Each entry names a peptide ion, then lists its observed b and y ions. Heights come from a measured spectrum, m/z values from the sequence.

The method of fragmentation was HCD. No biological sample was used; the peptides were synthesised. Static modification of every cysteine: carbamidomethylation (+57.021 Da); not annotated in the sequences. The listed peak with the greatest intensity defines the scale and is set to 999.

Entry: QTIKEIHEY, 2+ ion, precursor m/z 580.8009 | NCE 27
182.081  264 [y1]
230.114  317 [b2]
311.124  267 [y2]
409.706  178 [y6++]
425.743  385 [b7++]
448.183  604 [y3]
466.248  106 [y7++]
490.264  999 [b8++]
516.772  156 [y8++]
561.267  304 [y4]
600.335  128 [b5]
690.309  277 [y5]
713.419  92 [b6]
818.404  743 [y6]
850.478  326 [b7]
931.488  688 [y7]
1032.536  131 [y8]

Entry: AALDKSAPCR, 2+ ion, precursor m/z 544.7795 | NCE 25
143.081  137 [b2]
175.119  56 [y1]
256.166  125 [b3]
335.150  13 [y2]
359.687  215 [y6++]
371.193  332 [b4]
417.200  324 [y7++]
432.202  323 [y3]
473.742  759 [y8++]
499.287  148 [b5]
503.239  311 [y4]
509.261  250 [y9++]
586.320  129 [b6]
590.271  999 [y5]
657.357  161 [b7]
718.366  337 [y6]
754.409  10 [b8]
833.393  284 [y7]
914.440  20 [b9]
946.477  65 [y8]